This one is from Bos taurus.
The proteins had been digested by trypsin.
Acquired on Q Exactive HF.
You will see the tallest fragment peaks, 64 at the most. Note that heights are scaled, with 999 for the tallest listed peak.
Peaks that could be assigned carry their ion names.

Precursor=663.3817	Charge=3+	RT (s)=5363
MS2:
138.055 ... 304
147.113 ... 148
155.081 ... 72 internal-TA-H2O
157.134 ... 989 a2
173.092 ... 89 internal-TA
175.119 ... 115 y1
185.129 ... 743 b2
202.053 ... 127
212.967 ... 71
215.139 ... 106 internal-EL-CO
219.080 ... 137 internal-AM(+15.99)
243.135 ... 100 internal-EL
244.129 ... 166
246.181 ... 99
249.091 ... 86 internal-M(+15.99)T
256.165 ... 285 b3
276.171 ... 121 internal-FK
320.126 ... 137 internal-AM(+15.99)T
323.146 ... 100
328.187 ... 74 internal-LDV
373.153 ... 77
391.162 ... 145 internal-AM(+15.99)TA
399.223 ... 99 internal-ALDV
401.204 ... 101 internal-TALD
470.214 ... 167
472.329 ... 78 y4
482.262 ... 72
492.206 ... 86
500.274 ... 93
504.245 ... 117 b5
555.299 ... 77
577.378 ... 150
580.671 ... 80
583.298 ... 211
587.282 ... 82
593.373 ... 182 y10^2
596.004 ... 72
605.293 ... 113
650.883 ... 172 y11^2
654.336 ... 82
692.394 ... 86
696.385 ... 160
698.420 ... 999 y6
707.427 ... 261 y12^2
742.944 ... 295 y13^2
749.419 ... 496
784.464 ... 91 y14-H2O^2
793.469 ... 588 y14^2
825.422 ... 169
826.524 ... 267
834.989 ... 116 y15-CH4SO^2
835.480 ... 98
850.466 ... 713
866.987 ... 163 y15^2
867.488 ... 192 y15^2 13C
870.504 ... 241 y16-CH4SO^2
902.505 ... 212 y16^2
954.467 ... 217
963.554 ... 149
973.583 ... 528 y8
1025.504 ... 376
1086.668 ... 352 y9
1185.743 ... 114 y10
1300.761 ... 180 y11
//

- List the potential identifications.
  ALAM(+15.99)TALDVIFKPELLAR
ID confidence: near certain, 99%
Likely co-fragmented peptide: GQHFILEEAITGDFALVK/3 at m/z 663.35, with y1 147.113, y2 246.181, b3 323.146, b4 470.214, b5 583.298, y6 692.394, b6 696.385, y7 749.419, b7 825.422, y8 850.466, b8 954.467, y9 963.554, b9 1025.504